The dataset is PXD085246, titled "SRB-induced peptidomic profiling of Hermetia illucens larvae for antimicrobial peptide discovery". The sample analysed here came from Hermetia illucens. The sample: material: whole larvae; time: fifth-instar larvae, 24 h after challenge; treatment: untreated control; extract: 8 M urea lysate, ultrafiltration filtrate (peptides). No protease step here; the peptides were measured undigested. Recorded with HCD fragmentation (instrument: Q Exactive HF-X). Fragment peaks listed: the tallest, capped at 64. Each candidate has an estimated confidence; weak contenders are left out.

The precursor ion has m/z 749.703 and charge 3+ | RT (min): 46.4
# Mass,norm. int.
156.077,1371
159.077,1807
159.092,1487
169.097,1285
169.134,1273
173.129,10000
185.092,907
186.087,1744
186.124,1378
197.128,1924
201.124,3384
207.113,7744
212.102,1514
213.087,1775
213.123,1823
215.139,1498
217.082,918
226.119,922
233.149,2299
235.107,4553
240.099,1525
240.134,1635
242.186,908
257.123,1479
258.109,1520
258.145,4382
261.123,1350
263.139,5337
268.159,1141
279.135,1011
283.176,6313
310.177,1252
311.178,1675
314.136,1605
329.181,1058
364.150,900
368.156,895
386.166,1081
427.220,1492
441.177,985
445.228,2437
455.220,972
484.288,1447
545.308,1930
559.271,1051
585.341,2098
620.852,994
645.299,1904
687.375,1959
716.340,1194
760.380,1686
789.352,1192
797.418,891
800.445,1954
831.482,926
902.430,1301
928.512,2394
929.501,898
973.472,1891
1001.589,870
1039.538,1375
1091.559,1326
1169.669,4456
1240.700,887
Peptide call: AYETGNGIAGQEQGALKNPDTL
Match probability: 90%
Modifications: none
Molecular formula: C95H151N27O36
Intensity explained: 27%
Cleavages seen: 7 of 21
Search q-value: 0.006
Source protein: Uncharacterized protein (HERILL_LOCUS130, A0A7R8U9P2)
Location: 39-60
Protein's organism: Hermetia illucens
Assigned peaks:
207.113,a2
215.139,y2-H2O
233.149,y2
235.107,b2
257.123,AGQ internal
314.136,PDT internal
364.150,b3
368.156,QEQ-H2O internal
386.166,QEQ internal
427.220,y4-H2O
445.228,y4
559.271,y5
797.418,y16-H2O++
800.445,y7
928.512,y9
1039.538,y10-NH3